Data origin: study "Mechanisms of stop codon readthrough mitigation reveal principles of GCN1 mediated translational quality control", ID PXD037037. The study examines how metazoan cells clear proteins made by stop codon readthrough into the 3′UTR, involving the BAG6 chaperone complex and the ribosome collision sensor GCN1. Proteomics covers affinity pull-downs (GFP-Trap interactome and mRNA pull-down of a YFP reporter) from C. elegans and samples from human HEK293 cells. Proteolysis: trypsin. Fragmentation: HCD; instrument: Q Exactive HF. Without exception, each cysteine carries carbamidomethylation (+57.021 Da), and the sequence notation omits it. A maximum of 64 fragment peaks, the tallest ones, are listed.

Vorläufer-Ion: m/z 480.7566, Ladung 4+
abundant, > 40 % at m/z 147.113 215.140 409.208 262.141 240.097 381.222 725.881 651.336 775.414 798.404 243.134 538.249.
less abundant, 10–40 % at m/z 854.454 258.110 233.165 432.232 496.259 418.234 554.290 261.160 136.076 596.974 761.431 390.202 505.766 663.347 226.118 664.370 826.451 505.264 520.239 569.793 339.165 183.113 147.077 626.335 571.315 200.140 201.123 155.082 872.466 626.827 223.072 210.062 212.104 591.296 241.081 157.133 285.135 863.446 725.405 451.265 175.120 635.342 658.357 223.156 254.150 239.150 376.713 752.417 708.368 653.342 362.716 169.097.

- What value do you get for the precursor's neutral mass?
  Mass (neutral) 1918.997 Da, computed as (m/z − 1.00728) × 4.

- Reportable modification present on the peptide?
  Modifications to report: none.

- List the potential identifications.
  IEQVVRPYHFLEFDK
Match probability: 0.99
Competing matches: none

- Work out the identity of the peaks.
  [(136.076, "Imm-Y"), (147.113, "y(1)+"), (215.140, "a(2)+"), (243.134, "b(2)+"), (262.141, "y(2)+"), (390.202, "int FLE"), (409.208, "y(3)+"), (520.239, "y(4)-H2O+"), (538.249, "y(4)+"), (626.335, "b(10)-H2O++"), (626.827, "b(10)-NH3++"), (635.342, "b(10)++"), (651.336, "y(5)+"), (725.881, "y(11)++"), (775.414, "y(12)++"), (798.404, "y(6)+")]

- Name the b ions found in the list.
  b2 and b10.